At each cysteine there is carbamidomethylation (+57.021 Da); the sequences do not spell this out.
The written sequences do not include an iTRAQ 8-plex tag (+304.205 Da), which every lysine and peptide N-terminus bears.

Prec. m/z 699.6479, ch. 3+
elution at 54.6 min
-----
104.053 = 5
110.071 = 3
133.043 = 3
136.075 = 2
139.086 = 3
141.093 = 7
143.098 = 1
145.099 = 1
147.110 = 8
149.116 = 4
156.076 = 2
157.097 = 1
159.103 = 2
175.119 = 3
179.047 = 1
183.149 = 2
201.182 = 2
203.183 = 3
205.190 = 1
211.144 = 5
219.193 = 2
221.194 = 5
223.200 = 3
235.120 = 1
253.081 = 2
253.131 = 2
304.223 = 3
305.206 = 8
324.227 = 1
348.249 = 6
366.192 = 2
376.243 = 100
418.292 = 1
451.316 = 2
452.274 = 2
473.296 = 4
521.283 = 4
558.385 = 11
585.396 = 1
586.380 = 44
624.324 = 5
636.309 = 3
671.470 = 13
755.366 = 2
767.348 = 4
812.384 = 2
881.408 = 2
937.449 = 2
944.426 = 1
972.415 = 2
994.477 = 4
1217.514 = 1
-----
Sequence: FGN[+0.9840]MGCMGGLMDQAFR
ID confidence: probable, 85%
Other possibilities: none in contention
Mods: deamidation on N3; Molecular formula: C81[13C]7H137N24[15N]O26S4; Calculated monoisotopic mass: 2095.9255 Da; Matched intensity: 14%; Cleavages seen: 12 of 15; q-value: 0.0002; Stretches of unproven order: G2-N3, Q13-F15
Fragment ions: 104.053 [immonium M]; 133.043 [immonium C(cam)]; 175.119 [y1]; 452.274 [b1]; 521.283 [y4]; 624.324 [b3]; 636.309 [y5]; 755.366 [b4]; 767.348 [y6]; 812.384 [b5]; 937.449 [y8]; 944.426 [a6]; 972.415 [b6]; 994.477 [y9]; 1217.514 [b9]

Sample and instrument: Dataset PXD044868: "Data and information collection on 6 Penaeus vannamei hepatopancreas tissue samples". Source organism: Penaeus vannamei. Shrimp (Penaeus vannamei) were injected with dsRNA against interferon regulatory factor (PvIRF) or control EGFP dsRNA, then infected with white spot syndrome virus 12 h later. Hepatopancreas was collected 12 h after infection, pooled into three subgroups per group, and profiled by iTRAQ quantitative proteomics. Conditions of this sample: material: hepatopancreas; treatment: white spot syndrome virus infection; time: 12 h post infection. Proteins were proteolysed with trypsin. What were the spectra measured on? Q Exactive HF.